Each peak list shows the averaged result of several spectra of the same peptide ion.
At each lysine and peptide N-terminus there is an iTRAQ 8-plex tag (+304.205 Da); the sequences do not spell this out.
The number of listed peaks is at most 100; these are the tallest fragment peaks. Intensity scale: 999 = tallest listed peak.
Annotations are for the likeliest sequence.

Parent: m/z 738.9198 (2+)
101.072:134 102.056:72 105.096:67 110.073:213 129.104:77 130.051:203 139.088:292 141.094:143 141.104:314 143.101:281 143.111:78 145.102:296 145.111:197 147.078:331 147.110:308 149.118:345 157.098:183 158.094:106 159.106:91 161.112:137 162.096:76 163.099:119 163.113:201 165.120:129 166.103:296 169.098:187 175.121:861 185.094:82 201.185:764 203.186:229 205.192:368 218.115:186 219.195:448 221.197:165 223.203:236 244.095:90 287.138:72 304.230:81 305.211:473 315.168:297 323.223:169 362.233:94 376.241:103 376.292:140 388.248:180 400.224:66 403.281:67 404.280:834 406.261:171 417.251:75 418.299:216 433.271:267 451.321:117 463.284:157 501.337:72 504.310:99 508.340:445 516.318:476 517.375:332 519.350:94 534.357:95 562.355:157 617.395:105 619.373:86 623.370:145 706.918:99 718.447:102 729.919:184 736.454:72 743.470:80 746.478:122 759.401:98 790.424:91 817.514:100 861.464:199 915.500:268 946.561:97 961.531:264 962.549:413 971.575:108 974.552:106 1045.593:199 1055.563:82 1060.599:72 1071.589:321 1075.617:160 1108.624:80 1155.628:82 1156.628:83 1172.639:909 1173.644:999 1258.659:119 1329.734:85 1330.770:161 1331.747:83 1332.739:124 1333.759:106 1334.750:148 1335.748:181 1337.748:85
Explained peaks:
- y1, 175.12
- y3, 417.25
- y4, 516.32
- y6, 759.40
- y8, 915.50
- y10, 1071.59
- b1, 406.26
- b2, 463.28
- b3, 562.36
- b4, 619.37
- b5, 718.45
- b7, 961.53
- b8, 1060.60
- y1-17, 158.09
- y2-17, 287.14
- y3-17, 400.22
- a3, 534.36
- precursor-18^2, 729.92
- Imm-Q, 101.07
- Imm-E, 102.06
- intact tag, 305.21
Best hit: TGVGVQDVLER, high
Calculated mass: 1475.8251 Da | Matched intensity: 21% | Bond coverage: 8 of 10 | Source protein: Elongation factor 4 (lepA, P60785) | Protein positions: 165-175 | Protein's organism: Escherichia coli | Stretches of unproven order: Q6-D7, L9-E10

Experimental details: Sampled organism(s): Escherichia coli. These are HCD spectra.